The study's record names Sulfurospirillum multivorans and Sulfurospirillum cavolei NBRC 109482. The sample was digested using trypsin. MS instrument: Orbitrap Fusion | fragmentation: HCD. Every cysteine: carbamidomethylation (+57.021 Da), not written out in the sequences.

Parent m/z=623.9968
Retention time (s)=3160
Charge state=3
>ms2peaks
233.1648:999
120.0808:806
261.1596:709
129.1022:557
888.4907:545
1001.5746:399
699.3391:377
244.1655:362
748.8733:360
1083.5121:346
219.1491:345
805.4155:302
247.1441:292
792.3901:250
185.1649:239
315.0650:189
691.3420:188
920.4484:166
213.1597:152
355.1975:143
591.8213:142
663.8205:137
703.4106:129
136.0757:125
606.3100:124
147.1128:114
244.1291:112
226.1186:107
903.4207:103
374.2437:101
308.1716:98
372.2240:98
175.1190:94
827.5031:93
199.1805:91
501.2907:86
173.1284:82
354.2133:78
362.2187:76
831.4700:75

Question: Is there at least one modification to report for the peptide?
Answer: No modifications to list.

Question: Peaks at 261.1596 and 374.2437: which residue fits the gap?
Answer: The gap equals 113.0841 and corresponds to leucine or isoleucine (L/I), which has a residue mass of 113.0841.

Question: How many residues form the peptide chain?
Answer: Length: 16 residues.

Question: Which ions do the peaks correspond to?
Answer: {"y1 +K": 147.1128, "y2 +P": 244.1655, "y3 +Q": 372.2240, "y4 2+ +D": 244.1291, "y6 +GF": 691.3420, "y7 +T": 792.3901, "y8 +Q": 920.4484, "y9 +Y": 1083.5121, "y10 2+ +K": 606.3100, "y11 2+ +D": 663.8205, "y12 2+ +A": 699.3391, "y13 2+ +V": 748.8733, "y14 2+ +I": 805.4155, "b2 +FL": 261.1596, "b3 +I": 374.2437, "y1-H2O": 129.1022, "y3-H2O": 354.2133, "y3-NH3": 355.1975, "y8-NH3": 903.4207, "a2": 233.1648, "int(IV-CO)": 185.1649, "int(IV)": 213.1597, "int(QP)": 226.1186, "immonium F": 120.0808, "immonium Y": 136.0757}

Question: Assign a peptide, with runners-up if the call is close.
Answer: FLIVADKYQTGFDQPK (prob. 0.99)
Probable second peptide in the scan: FVIGQNSITIR, charge 2, m/z 624.36; its peaks: y1 175.1190, b2 247.1441, y6 703.4106, y7 831.4700, y8 888.4907, y9 1001.5746